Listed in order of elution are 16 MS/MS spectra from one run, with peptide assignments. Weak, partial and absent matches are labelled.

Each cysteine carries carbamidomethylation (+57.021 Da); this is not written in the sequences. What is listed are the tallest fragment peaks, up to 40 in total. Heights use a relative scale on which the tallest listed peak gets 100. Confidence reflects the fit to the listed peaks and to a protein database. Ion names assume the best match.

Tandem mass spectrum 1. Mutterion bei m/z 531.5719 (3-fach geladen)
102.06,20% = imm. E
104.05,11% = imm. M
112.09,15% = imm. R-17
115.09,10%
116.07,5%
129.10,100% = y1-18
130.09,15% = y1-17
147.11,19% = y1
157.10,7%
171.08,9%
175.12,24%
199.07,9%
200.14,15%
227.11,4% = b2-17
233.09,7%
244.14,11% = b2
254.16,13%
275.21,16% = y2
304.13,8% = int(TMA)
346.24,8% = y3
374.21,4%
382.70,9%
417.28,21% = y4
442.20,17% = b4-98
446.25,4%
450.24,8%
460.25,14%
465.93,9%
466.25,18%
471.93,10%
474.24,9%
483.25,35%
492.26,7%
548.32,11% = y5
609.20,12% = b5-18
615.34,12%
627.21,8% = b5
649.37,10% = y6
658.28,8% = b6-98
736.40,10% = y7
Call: SRS(+79.97)ESETSTMAAKK
Reliability: 0.90
Could also be: SRSES(+79.97)ETSTMAAKK [0.05]
Same sequence; the site is what is uncertain.

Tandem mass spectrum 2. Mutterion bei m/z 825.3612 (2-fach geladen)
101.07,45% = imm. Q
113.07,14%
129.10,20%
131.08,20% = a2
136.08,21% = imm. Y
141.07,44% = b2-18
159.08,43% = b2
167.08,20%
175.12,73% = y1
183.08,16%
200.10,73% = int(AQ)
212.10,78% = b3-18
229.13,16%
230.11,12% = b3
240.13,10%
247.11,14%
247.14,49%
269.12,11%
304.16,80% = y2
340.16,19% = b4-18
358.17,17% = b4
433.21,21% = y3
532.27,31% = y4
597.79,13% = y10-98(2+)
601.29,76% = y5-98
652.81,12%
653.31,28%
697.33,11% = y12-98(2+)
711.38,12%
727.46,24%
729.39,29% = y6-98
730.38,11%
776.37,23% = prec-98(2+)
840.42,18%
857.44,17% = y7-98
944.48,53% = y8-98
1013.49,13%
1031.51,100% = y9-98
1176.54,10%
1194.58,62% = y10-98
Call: GTAQYSSQKS(+79.97)VEER
Reliability: 0.99

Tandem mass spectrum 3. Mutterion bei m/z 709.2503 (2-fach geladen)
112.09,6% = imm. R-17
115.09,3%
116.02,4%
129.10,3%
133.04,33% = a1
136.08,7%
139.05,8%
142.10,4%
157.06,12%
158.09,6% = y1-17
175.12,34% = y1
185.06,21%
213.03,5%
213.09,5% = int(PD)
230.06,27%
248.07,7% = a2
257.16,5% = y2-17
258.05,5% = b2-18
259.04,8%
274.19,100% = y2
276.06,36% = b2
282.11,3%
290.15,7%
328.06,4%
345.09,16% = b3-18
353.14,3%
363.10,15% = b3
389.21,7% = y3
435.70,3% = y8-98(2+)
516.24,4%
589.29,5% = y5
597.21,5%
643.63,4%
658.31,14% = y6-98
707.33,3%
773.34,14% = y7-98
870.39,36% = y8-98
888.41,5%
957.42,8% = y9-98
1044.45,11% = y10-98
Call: CDSSPDS(+79.97)AEDVR
Reliability: 0.99

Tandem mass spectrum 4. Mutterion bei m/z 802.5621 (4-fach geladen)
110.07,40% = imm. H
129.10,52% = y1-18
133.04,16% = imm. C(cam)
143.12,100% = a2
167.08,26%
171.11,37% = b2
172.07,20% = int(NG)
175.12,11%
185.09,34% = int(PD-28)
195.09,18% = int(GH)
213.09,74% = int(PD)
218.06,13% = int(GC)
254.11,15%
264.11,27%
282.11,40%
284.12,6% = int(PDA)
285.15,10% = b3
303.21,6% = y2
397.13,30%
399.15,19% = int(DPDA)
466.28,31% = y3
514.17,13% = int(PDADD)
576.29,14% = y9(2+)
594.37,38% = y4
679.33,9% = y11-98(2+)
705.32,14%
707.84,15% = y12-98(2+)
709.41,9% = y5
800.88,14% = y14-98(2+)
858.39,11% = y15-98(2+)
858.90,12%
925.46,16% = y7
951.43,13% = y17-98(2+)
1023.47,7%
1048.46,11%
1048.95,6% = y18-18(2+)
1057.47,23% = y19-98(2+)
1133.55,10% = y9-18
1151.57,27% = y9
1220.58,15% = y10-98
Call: GLNGCDS(+79.97)PDPDADDSVGHS(+79.97)PESEDKYRK
Reliability: 0.99

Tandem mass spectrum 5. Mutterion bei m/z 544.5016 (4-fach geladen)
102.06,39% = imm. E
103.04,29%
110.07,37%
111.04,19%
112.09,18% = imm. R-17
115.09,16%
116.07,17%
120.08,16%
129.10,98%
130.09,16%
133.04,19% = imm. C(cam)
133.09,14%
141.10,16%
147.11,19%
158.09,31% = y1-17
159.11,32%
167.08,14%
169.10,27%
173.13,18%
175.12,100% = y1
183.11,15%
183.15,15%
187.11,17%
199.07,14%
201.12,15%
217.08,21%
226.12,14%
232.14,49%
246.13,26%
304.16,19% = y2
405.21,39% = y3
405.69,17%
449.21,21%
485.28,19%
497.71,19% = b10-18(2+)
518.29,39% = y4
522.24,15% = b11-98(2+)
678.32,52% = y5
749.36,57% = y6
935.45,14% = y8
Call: S(+79.97)RKGSSGNASEVSVACLTER
Reliability: 0.30
Could also be: SRKGSSGNAS(+79.97)EVSVACLTER [0.20]; SRKGS(+79.97)SGNASEVSVACLTER [0.20]; SRKGSS(+79.97)GNASEVSVACLTER [0.20]
Same sequence; the site is what is uncertain.

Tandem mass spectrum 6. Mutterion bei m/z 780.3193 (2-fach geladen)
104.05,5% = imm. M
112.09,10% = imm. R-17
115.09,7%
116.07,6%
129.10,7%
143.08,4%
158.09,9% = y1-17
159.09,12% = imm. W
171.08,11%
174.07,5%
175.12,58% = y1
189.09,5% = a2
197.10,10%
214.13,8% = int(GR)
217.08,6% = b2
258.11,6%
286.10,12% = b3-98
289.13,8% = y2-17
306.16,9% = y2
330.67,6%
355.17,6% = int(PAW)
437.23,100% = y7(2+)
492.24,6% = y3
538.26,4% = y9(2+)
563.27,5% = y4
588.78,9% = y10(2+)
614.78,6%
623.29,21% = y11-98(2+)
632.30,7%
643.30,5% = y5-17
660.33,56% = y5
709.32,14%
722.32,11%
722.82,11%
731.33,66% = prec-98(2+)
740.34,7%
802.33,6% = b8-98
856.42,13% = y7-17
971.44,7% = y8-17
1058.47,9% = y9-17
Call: TDS(+79.97)TSDGRPAWMR
Reliability: 0.95

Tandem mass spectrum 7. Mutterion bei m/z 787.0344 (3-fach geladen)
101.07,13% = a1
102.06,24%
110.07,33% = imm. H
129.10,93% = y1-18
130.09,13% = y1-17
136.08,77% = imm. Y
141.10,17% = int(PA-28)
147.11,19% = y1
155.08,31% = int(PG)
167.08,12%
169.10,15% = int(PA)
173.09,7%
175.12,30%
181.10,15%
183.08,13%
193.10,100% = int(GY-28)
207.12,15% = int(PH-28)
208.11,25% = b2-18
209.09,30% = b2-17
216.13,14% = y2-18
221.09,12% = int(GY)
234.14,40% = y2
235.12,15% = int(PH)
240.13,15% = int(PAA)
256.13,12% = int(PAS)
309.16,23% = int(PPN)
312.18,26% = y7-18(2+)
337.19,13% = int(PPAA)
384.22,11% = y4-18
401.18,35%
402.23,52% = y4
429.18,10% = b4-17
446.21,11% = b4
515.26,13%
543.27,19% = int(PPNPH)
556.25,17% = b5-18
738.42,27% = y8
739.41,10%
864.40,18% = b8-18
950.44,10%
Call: QPGYQPPNPHPGPSS(+79.97)PPAAPASK
Reliability: 0.45
Could also be: QPGYQPPNPHPGPS(+79.97)SPPAAPASK [0.15]
Same sequence; the site is what is uncertain.

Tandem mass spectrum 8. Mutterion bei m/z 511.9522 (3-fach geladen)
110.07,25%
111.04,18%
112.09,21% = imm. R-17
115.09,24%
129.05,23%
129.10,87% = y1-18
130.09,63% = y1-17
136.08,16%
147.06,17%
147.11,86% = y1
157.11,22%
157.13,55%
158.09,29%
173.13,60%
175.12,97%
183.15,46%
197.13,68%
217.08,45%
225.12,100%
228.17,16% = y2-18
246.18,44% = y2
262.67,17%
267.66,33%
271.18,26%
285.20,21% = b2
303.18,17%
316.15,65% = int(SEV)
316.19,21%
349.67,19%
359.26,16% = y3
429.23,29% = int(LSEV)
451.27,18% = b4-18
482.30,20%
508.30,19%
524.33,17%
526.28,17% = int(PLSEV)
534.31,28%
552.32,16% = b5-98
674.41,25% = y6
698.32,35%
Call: RKPST(+79.97)PLSEVIVK
Reliability: 0.65
Could also be: RKPS(+79.97)TPLSEVIVK [0.30]
Same sequence; the site is what is uncertain.

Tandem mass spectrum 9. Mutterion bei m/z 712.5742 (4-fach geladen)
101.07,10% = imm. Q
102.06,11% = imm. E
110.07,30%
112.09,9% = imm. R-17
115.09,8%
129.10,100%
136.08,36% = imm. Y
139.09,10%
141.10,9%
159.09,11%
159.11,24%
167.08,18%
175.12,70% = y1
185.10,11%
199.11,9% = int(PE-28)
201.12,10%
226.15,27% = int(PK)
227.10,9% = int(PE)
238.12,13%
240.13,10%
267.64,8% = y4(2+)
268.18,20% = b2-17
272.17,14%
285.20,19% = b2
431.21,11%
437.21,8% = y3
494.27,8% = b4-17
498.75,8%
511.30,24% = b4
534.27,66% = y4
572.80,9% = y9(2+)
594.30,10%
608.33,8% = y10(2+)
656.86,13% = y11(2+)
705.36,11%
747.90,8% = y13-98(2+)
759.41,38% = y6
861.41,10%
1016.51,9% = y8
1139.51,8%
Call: KRPEPSS(+79.97)DYDLS(+79.97)PAKQEPKPFDR
Reliability: 0.40
Could also be: KRPEPS(+79.97)SDYDLS(+79.97)PAKQEPKPFDR [0.30]; KRPEPSSDY(+79.97)DLS(+79.97)PAKQEPKPFDR [0.20]
Same sequence; the site is what is uncertain.

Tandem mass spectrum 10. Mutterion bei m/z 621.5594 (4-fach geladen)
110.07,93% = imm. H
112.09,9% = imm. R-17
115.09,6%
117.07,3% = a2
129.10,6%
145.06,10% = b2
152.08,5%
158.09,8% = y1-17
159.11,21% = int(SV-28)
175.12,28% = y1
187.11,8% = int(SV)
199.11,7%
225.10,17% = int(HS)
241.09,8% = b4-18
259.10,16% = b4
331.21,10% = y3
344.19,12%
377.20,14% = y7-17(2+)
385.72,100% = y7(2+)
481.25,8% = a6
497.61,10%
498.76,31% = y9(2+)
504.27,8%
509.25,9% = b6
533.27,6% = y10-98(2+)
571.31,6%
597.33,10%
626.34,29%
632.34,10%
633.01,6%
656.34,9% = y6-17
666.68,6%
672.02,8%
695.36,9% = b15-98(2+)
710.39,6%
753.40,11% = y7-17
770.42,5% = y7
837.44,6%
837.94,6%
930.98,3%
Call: SGGGLHSVAEGVRLS(+79.97)PEPGREGVR
Reliability: 0.80
Could also be: SGGGLHS(+79.97)VAEGVRLSPEPGREGVR [0.05]
Same sequence; the site is what is uncertain.

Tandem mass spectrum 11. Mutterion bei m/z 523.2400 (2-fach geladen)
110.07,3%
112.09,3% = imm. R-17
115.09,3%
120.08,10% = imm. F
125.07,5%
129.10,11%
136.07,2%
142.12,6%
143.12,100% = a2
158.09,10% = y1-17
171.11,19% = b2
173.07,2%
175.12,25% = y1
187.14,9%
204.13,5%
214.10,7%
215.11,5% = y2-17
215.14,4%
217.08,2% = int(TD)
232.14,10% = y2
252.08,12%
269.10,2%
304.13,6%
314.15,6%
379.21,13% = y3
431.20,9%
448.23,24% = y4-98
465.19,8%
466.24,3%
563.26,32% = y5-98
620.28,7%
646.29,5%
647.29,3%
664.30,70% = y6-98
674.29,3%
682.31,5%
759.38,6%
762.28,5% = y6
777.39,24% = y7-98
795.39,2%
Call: GIITDS(+79.97)FGR
Reliability: 0.90
Could also be: GIIT(+79.97)DSFGR [0.05]
Same sequence; the site is what is uncertain.

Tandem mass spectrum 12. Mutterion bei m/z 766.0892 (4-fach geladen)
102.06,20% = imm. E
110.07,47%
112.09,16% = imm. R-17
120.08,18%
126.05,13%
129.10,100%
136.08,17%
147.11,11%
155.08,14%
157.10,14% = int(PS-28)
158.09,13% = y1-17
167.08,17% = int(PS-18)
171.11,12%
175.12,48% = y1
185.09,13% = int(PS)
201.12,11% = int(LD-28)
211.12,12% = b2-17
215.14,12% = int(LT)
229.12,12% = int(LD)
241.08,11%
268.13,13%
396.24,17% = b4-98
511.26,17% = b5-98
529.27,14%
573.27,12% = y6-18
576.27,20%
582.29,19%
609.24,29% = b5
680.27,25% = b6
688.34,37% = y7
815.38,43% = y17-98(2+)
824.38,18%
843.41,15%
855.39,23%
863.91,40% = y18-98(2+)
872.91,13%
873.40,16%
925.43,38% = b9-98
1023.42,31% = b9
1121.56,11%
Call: ARS(+79.97)VDALDDLTPPSTAESGSRS(+79.97)PTSNGGR
Reliability: 0.50
Could also be: ARS(+79.97)VDALDDLTPPSTAESGS(+79.97)RSPTSNGGR [0.15]; ARS(+79.97)VDALDDLTPPSTAES(+79.97)GSRSPTSNGGR [0.10]
Same sequence; the site is what is uncertain.

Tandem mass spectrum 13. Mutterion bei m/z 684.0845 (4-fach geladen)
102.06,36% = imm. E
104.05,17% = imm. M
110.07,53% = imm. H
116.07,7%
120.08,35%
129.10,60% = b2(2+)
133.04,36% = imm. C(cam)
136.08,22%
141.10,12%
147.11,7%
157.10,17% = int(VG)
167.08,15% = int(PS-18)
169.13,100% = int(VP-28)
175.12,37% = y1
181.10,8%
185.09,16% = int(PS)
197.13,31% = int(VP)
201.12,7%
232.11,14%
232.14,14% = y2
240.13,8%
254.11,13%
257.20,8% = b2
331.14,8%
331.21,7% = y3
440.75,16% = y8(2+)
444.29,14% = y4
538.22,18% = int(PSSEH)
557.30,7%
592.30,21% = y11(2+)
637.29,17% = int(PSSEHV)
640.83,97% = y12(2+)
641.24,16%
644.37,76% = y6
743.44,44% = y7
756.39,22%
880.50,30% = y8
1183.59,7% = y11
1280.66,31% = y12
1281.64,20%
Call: KKS(+79.97)VNMTECVPVPSSEHVAEIVGR
Reliability: 0.60
Could also be: KKSVNMT(+79.97)ECVPVPSSEHVAEIVGR [0.30]
Same sequence; the site is what is uncertain.

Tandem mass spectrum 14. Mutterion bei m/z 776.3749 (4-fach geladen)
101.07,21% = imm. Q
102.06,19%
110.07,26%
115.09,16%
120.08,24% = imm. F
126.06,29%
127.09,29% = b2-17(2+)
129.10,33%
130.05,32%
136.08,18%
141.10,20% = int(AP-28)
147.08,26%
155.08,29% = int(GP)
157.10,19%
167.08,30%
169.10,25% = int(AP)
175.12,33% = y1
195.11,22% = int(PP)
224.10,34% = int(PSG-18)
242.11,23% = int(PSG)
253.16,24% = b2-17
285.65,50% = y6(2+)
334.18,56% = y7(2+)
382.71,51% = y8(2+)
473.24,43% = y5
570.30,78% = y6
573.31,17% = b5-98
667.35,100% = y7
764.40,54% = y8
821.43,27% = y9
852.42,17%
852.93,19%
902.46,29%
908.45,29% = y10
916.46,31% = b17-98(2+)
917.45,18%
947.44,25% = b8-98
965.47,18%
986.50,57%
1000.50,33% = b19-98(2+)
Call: LRSFS(+79.97)MQDLTTIRGDGAPAPSGPPPPGSGR
Reliability: 0.50
Could also be: LRS(+79.97)FSMQDLTTIRGDGAPAPSGPPPPGSGR [0.40]
Same sequence; the site is what is uncertain.

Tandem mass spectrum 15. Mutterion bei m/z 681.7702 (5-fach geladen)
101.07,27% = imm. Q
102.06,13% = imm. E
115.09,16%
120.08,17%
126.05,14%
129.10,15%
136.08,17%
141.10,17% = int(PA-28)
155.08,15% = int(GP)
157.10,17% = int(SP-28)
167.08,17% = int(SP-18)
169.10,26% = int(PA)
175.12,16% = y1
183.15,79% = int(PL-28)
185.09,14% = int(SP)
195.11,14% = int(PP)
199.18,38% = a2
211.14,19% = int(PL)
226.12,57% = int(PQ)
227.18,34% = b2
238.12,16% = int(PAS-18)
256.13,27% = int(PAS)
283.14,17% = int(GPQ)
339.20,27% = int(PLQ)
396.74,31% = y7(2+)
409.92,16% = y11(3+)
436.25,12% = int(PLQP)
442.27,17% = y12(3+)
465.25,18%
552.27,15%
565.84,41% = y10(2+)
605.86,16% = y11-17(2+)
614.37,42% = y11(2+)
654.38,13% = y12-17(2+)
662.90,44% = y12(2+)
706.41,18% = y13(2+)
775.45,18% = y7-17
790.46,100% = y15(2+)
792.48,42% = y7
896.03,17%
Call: ILEGPQQSLSGS(+79.97)PLQPIPASPPPQIPPGLRPR
Reliability: 0.55
Could also be: ILEGPQQS(+79.97)LSGSPLQPIPASPPPQIPPGLRPR [0.15]; ILEGPQQSLS(+79.97)GSPLQPIPASPPPQIPPGLRPR [0.15]
Same sequence; the site is what is uncertain.

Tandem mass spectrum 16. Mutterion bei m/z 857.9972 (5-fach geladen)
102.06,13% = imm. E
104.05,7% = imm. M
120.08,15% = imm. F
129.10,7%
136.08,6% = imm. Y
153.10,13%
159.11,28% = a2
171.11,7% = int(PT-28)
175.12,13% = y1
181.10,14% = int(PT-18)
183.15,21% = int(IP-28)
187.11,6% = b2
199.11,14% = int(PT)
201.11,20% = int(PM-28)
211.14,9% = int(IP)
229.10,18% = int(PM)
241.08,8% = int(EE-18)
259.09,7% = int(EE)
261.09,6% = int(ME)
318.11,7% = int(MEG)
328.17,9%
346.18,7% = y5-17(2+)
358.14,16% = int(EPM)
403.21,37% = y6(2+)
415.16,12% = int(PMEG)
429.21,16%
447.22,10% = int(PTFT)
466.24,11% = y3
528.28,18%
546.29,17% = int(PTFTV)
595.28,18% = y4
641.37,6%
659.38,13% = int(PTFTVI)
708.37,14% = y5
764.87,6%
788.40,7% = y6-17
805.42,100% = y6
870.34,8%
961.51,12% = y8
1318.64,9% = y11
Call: SVPTFTVIPEGPRS(+79.97)PS(+79.97)PLMVVDNEEEPMEGVPLEQYR
Reliability: 0.15
Could also be: SVPT(+79.97)FTVIPEGPRSPS(+79.97)PLMVVDNEEEPMEGVPLEQYR [0.10]; SVPT(+79.97)FTVIPEGPRS(+79.97)PSPLMVVDNEEEPMEGVPLEQYR [0.10]; SVPTFT(+79.97)VIPEGPRSPS(+79.97)PLMVVDNEEEPMEGVPLEQYR [0.10]
Same sequence; the site is what is uncertain.

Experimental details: The sample was sourced from Homo sapiens. Phosphoproteomics of human multiple myeloma cell lines to study RAS-related signaling. Here two lines, MM.1S and AMO-1, are profiled in three biological replicates each, label-free. The sample: health: multiple myeloma; strain: MM.1S; extract: phosphopeptide enrichment (Fe3+-IMAC). Protease for the digest: trypsin. Spectra from Q Exactive Plus, fragmentation method HCD.